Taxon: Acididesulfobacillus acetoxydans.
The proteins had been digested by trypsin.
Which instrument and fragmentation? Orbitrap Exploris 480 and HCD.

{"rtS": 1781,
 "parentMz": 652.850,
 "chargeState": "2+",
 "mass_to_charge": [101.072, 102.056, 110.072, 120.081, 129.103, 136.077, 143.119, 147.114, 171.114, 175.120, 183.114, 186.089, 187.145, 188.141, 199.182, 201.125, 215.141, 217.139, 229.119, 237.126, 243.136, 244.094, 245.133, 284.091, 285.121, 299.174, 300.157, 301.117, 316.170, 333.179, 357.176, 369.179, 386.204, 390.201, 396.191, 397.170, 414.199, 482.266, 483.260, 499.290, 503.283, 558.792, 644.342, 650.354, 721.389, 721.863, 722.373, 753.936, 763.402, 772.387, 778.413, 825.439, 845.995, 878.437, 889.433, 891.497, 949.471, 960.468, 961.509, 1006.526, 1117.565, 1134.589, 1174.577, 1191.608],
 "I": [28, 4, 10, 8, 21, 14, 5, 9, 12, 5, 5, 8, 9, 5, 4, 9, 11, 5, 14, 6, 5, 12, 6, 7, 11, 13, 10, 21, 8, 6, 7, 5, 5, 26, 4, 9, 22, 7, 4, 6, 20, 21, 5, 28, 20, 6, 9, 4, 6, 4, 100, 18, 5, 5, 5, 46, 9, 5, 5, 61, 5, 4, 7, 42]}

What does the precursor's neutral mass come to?
Taking the proton mass 1.00728 off the m/z and then multiplying by 2 gives 1303.685 Da.

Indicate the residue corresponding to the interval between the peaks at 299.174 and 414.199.
Observed 115.025, residue mass 115.027, matched to aspartate (D).

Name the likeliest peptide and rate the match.
IGQDLGAFLGGEK - 0.99

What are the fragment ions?
imm. Q = 101.072 | imm. E = 102.056 | imm. F = 120.081 | y1-H2O = 129.103 | a2 = 143.119 | y1 = 147.114 | b2 = 171.114 | int(GQ) = 186.089 | int(DL-CO) = 201.125 | int(DL) = 229.119 | int(QD) = 244.094 | b3 = 299.174 | int(GQD) = 301.117 | y3 = 333.179 | int(QDL) = 357.176 | a4 = 386.204 | y4 = 390.201 | b4-H2O = 396.191 | b4-NH3 = 397.170 | b4 = 414.199 | y5 = 503.283 | y11-H2O++ = 558.792 | p-NH3++ = 644.342 | y6 = 650.354 | y7 = 721.389 | y8 = 778.413 | y9 = 891.497 | y10 = 1006.526 | y11-NH3 = 1117.565 | y11 = 1134.589 | y12-NH3 = 1174.577 | y12 = 1191.608

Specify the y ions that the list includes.
y1, y3, y4, y5, y6, y7, y8, y9, y10, y11 and y12.

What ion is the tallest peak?
m/z 778.413 is due to y8, that is, the last 8 residues (GAFLGGEK), charge 1+.

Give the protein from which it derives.
4-hydroxy-tetrahydrodipicolinate reductase (DEACI_0846, A0A8S0WLU3), residues 42 to 54.